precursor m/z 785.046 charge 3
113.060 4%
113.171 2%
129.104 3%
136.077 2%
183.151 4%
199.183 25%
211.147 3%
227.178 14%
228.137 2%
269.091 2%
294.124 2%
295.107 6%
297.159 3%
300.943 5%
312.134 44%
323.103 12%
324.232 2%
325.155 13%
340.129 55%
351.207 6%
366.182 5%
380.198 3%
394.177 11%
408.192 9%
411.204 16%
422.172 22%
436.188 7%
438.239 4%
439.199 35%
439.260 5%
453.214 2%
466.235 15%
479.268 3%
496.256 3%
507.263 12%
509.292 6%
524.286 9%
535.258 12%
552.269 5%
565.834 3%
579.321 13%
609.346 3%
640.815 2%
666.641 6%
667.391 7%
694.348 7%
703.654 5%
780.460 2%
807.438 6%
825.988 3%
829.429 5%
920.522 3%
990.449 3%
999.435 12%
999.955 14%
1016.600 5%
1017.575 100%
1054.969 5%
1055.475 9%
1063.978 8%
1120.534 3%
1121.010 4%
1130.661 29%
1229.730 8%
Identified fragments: 496.26 is y4 | 609.35 is y5 +L | 829.43 is y7 +GY | 666.64 is y17 3+ | 1063.98 is y18 2+ +E | 227.18 is b2 +II | 990.45 is y17-H2O 2+ | 1054.97 is y18-H2O 2+ | 199.18 is a2 | 136.08 is imm Y | 1055.48 is y18-H2O 2+ isotope
Peptide call: IIEPLFESIAEEDGYLYTGR with a calcium ion in place of two protons (+37.947 Da); the site is not settled (low)
Observed mass: 2352.116 Da

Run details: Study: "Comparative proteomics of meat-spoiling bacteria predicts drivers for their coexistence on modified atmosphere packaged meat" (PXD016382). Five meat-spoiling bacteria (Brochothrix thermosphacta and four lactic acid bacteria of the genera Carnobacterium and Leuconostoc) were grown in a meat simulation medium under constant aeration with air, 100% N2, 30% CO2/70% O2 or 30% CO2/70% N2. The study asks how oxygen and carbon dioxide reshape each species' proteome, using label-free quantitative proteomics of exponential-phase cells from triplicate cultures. Recorded for this sample: material: bacterial cells; medium: meat simulation medium; time: exponential growth phase. The protease used was trypsin. Run on Q Exactive HF-X, fragmented with HCD.